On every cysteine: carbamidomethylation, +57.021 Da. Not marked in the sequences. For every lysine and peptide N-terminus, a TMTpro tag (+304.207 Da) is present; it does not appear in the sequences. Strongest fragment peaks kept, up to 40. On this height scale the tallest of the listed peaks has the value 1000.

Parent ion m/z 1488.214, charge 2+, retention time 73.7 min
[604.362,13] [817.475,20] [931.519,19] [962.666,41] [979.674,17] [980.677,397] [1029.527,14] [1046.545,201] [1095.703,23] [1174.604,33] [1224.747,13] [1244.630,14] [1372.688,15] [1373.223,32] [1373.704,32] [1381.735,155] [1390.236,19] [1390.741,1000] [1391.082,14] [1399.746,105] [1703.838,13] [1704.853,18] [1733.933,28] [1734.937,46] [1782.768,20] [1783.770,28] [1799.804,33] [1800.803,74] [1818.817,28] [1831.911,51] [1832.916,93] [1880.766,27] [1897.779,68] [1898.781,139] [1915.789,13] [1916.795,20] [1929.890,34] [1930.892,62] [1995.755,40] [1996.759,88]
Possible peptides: {"LGENVNDGAS[Phospho]ENS[Phospho]EDPKK": "99%"}
Mods: phosphorylation on S10 and phosphorylation on S13; Chemical formula: C100[13C]21H200N26[15N]6O49P2; Bond coverage: 8 of 17; Stretches of unproven order: L1-E3, N4-V5, G8-A9, S10-S13, P16-K18
Assigned peaks:
- 980.677: y3
- 1095.703: y4
- 1224.747: y5
- 1929.890: y11
- 604.362: b3
- 817.475: b5
- 931.519: b6
- 1046.545: b7
- 1174.604: b9
- 1995.755: b15
- 962.666: y3-H2O
- 1703.838: y9-H3PO4
- 1831.911: y11-H3PO4
- 1029.527: b7-NH3
- 1782.768: b14-H3PO4
- 1897.779: b15-H3PO4
- 1704.853: y9-H3PO4 M+1
- 1783.770: b14-H3PO4 M+1
- 1832.916: y11-H3PO4 M+1
- 1898.781: b15-H3PO4 M+1
- 1930.892: y11 M+1
- 1996.759: b15 M+1

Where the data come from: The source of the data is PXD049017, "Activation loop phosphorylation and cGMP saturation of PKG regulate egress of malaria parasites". Organism: Plasmodium falciparum 3D7. The sample: strain: 3D7; material: schizonts; treatment: compound 2 for 2 h then washout for 15 min; extract: phosphopeptides (SMOAC TiO2 and Fe-NTA), high pH reversed-phase fraction; tmt mix: PKG-GFP control, pkg T695A and pkg T695E lines (rapamycin treated), 3 biological x 2 technical replicates; fraction: 4. Proteins were digested with trypsin. Acquired on Orbitrap Eclipse with CID.